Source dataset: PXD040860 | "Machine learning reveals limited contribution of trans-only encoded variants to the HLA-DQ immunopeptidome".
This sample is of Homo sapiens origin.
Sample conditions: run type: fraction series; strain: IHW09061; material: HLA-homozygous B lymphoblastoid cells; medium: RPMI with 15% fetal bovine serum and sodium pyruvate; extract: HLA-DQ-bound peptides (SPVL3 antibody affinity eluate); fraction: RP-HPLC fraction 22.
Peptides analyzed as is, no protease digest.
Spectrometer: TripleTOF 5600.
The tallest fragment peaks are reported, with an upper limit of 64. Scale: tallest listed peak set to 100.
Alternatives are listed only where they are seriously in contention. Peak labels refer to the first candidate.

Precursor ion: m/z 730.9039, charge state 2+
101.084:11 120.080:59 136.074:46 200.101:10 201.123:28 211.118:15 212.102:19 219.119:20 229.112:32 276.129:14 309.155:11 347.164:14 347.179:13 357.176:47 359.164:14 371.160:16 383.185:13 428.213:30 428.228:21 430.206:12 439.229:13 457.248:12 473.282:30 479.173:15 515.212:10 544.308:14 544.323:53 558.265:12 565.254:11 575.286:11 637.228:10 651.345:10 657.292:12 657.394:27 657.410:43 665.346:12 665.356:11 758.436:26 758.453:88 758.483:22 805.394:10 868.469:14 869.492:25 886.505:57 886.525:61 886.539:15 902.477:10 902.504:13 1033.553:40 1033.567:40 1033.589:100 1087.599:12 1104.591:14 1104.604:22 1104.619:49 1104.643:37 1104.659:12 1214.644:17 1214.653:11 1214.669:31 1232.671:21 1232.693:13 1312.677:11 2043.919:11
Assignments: 120.080 (immonium F) | 200.101 (int QA) | 201.123 (a2) | 229.112 (b2) | 276.129 (int FQ) | 357.176 (b3) | 428.213 (b4) | 473.282 (y4) | 544.308 (y10-NH3^2) | 544.323 (y5) | 558.265 (b5-NH3) | 575.286 (b5) | 657.410 (y6) | 665.346 (b12^2) | 758.453 (y7) | 869.492 (y8-NH3) | 886.505 (y8) | 1033.589 (y9) | 1087.599 (y10-NH3) | 1104.619 (y10) | 1214.669 (y11-H2O) | 1232.671 (y11) | 1312.677 (b12-NH3)
Plausible peptides:
1. VEQAFQTIARNAL | secure
Modified residues: none
Theoretical neutral mass: 1459.7783 Da
Bond coverage: 9 of 12
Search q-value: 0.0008
Organism: Homo sapiens